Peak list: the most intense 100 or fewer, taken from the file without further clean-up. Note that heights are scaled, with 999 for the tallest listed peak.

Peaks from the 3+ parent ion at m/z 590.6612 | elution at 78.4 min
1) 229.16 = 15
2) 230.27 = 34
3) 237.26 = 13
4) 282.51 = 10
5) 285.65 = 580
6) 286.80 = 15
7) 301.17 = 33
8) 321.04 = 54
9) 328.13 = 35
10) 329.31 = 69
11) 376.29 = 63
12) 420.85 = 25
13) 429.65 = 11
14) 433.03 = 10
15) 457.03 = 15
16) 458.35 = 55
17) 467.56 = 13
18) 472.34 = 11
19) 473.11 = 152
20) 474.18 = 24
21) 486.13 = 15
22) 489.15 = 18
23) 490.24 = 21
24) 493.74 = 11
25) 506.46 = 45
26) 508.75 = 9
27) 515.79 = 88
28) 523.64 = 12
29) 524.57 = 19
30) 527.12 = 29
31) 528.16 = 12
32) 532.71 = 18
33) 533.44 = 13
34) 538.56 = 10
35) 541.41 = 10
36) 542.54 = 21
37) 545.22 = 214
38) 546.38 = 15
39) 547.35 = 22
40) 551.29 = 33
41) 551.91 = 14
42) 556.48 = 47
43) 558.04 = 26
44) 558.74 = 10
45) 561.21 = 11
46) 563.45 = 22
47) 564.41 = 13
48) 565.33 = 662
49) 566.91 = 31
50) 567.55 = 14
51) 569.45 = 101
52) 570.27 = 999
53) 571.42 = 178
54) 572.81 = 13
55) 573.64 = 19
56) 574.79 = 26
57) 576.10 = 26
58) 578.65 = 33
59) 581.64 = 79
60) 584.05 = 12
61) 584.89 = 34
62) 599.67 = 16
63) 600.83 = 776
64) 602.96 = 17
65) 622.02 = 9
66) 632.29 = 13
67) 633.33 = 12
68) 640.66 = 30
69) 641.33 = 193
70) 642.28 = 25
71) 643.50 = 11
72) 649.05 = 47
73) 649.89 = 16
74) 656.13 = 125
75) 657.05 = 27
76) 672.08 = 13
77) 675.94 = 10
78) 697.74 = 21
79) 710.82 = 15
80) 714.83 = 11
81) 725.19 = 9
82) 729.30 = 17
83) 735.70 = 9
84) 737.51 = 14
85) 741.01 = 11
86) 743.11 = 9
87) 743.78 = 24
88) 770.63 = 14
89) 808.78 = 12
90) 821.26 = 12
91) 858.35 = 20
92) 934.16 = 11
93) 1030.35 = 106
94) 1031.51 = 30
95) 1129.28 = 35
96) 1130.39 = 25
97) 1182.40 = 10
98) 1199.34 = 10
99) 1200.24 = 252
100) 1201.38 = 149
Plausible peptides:
1. (tmt)-DLSPSEGDVAPPK(tmt), probability 99%
PTMs: a TMT 6/10/11-plex tag on the N-terminus and a TMT 6/10/11-plex tag on K13 | Monoisotopic mass: 1768.9613 Da | Share of listed intensity explained: 61% | Backbone bonds with an ion: 6 of 12 | From protein: Capping protein inhibiting regulator of actin like (Cracdl, E9Q3M9) | Taxon: Mus musculus
Fragment assignments: [(376.29, "y1+ +K(tmt)"), (473.11, "y2+ +P"), (570.27, "y3+ +P"), (285.65, "y3++"), (641.33, "y4+ +A"), (545.22, "b3+ +(tmt)-DLS"), (1030.35, "b8+"), (515.79, "b8++"), (1129.28, "b9+ +V"), (1200.24, "b10+ +A"), (600.83, "b10++"), (697.74, "b12++ +PP"), (527.12, "b3-H2O+"), (474.18, "y2+ isotope"), (528.16, "b3-H2O+ isotope"), (546.38, "b3+ isotope"), (571.42, "y3+ isotope"), (1031.51, "b8+ isotope"), (1130.39, "b9+ isotope"), (1201.38, "b10+ isotope")]

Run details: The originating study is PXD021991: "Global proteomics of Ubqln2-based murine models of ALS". The study's record names Homo sapiens and Mus musculus. Urea lysis, reduction/alkylation, methanol-chloroform precipitation, LysC/trypsin digestion, TMT10-plex labelling, basic-pH reversed-phase fractionation (12 fractions), nanoLC C18 with SPS-MS3 on an Orbitrap Fusion. Cleaved with trypsin. Frag. method: CID. Expect fragment mass errors of up to 0.5 m/z.